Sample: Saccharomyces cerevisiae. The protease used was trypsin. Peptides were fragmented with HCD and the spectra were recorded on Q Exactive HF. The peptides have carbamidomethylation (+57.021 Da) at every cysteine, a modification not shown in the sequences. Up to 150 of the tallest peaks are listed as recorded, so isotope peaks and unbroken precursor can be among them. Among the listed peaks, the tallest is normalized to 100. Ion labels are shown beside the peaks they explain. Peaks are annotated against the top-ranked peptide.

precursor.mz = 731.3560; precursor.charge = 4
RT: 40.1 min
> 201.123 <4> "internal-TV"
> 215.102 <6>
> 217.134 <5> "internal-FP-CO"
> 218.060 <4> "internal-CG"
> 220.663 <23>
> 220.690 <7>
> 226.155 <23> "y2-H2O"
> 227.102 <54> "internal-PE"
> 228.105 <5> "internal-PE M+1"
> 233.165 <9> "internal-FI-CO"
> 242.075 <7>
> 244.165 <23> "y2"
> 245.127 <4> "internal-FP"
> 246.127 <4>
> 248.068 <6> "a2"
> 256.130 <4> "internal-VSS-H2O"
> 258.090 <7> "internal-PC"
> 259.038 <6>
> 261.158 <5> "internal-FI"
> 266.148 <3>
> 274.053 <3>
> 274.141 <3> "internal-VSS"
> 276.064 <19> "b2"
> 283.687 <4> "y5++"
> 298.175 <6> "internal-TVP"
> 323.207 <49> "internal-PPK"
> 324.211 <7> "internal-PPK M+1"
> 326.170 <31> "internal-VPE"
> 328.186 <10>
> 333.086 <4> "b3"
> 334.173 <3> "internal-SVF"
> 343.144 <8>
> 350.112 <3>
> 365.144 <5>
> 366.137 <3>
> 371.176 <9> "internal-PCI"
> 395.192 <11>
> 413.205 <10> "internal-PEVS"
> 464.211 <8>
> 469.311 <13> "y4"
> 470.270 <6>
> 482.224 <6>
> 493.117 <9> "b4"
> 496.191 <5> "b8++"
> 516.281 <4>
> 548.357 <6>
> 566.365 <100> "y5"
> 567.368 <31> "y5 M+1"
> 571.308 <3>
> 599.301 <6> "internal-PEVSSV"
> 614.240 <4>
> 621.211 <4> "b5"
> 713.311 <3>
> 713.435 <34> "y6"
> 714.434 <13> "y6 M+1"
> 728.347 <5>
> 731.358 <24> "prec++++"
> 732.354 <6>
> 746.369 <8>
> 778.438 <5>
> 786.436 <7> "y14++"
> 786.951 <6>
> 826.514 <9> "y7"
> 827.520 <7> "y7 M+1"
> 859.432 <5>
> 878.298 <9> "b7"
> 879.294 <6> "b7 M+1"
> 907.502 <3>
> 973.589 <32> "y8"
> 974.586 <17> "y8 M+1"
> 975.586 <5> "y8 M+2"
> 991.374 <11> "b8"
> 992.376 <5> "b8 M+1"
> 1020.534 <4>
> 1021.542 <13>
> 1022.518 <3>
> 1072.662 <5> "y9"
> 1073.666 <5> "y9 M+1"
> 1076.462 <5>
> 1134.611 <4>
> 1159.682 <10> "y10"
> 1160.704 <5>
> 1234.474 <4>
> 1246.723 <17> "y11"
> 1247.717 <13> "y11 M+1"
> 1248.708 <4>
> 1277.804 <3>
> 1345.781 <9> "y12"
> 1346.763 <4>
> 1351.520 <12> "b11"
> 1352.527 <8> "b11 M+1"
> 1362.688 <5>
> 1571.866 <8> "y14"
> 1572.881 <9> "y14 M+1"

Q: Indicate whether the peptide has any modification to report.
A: No, none to report.

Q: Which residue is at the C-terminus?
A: Lysine [K].

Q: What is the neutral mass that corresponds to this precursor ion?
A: Mass (neutral) 2921.395 Da, computed as (m/z − 1.00728) × 4.

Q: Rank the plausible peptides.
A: DCGCKPCICTVPEVSSVFIFPPKPK - 99%